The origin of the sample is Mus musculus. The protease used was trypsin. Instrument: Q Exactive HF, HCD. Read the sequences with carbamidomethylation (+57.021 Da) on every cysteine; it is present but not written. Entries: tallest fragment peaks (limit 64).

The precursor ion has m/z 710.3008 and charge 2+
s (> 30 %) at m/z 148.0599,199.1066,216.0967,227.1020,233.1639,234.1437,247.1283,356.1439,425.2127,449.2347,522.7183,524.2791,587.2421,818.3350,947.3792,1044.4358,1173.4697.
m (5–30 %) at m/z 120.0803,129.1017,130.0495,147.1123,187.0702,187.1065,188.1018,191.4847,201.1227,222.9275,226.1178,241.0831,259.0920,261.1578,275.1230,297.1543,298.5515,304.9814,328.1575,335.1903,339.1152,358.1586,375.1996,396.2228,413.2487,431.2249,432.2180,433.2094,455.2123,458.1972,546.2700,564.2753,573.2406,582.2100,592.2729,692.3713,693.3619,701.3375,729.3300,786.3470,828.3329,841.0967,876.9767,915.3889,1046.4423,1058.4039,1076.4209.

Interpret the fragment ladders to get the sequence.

Charge 2+ and m/z 710.3008 put the neutral mass of the precursor at 1418.587 Da.

In the y series, reading runs from the C-terminus and begins at water plus a proton (19.018):
y1 148.0599: +129.0421 = E
y2 247.1283: +99.0684 = V
y? 828.3329: +581.2046 = a gap, not read here
Step from the final y ion to the whole peptide (MH+): 591.26 = a gap, not read here

Starting from a proton (1.007), the b series reads from the N-terminus:
b2 227.1020: +226.0947 = possibly E + P (order not shown)
b3 356.1439: +129.0419 = E
b4 455.2123: +99.0684 = V
b5 592.2729: +137.0606 = H
b6 729.3300: +137.0571 = H
b7 786.3470: +57.0170 = G
b8 915.3889: +129.0419 = E
b9 1044.4358: +129.0469 = E
b10 1173.4697: +129.0339 = E
Gap from the last b ion to MH+ - H2O: 228.11 = possibly D + L/I, or E + V (order not shown)

Sequence with mass gaps: <226.0947>EVHHGEEEVE.

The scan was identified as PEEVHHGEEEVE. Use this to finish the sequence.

226.0947: PE, 226.095 by calculation
Calculated mass 1418.595 Da; observed 1418.587 Da.

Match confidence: confident, 99%
Annotation:
- y(1) +E, 148.0599
- y(2) +V, 247.1283
- y(7), 828.3329
- b(2) +PE, 227.1020
- b(3) +E, 356.1439
- b(4) +V, 455.2123
- b(5) +H, 592.2729
- b(6) +H, 729.3300
- b(7) +G, 786.3470
- b(8) +E, 915.3889
- b(8)²⁺, 458.1972
- b(9) +E, 1044.4358
- b(9)²⁺, 522.7183
- b(10) +E, 1173.4697
- b(10)²⁺, 587.2421
- y(1)-H2O, 130.0495
- y(3)-H2O, 358.1586
- y(8)-H2O, 947.3792
- y(9)-H2O, 1046.4423
- a(2), 199.1066
- a(5), 564.2753
- a(6), 701.3375
- int. GE, 187.0702
- int. EE-H2O, 241.0831
- int. EE, 259.0920
- int. HH, 275.1230